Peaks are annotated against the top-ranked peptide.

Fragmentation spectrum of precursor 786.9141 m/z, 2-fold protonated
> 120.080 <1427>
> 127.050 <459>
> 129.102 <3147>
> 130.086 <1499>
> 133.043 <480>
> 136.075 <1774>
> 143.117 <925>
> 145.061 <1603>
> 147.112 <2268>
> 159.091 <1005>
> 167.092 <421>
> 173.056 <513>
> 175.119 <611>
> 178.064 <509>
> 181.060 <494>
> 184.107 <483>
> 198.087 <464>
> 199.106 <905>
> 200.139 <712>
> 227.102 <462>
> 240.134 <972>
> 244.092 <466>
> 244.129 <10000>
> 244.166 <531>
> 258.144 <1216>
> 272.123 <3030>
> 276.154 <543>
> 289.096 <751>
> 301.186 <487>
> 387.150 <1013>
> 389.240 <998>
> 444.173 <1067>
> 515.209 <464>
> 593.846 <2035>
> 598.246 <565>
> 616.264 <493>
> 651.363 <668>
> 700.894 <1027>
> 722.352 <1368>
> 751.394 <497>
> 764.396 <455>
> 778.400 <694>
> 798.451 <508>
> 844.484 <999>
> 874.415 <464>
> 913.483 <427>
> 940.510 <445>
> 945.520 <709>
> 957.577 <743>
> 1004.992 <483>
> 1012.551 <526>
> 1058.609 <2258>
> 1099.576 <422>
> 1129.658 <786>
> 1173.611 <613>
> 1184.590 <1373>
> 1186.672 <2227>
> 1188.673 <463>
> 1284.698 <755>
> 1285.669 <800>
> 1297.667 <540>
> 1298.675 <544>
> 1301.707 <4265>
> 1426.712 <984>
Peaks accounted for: {"147.112": "y1 +K", "276.154": "y2 +E", "389.240": "y3 +L", "844.484": "y7", "957.577": "y8 +L", "1058.609": "y9 +T", "1129.658": "y10 +A", "1186.672": "y11 +G", "593.846": "y11++", "1301.707": "y12 +D", "651.363": "y12++", "700.894": "y13++ +V", "173.056": "b1 +(+57.02)-D", "272.123": "b2 +V", "387.150": "b3 +D", "444.173": "b4 +G", "515.209": "b5 +A", "616.264": "b6 +T", "1184.590": "b11", "1297.667": "b12 +L", "1426.712": "b13 +E", "129.102": "y1-H2O", "130.086": "y1-NH3", "258.144": "y2-H2O", "1284.698": "y12-NH3", "598.246": "b6-H2O", "145.061": "a1", "244.129": "a2", "778.400": "p-NH3++", "244.092": "internal DGA", "1298.675": "b12 13C"}
Sequence: (+57.02)-DVDGATLARLDLEK (0.50) or D(+57.02)VDGATLARLDLEK (0.40)
Protein match: Alpha-internexin (Ina, P46660) | Protein's organism: Mus musculus

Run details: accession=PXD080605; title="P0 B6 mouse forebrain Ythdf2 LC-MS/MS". Sample from Mus musculus. Conditions of this sample: strain: C57BL/6; material: forebrain; time: postnatal day 0; genotype: wild type; treatment: Ythdf2 antibody pull-down; extract: co-immunoprecipitation, in-gel digest. The enzyme used for digestion was trypsin. Tandem mass spectra were obtained on Q Exactive Plus by means of HCD fragmentation.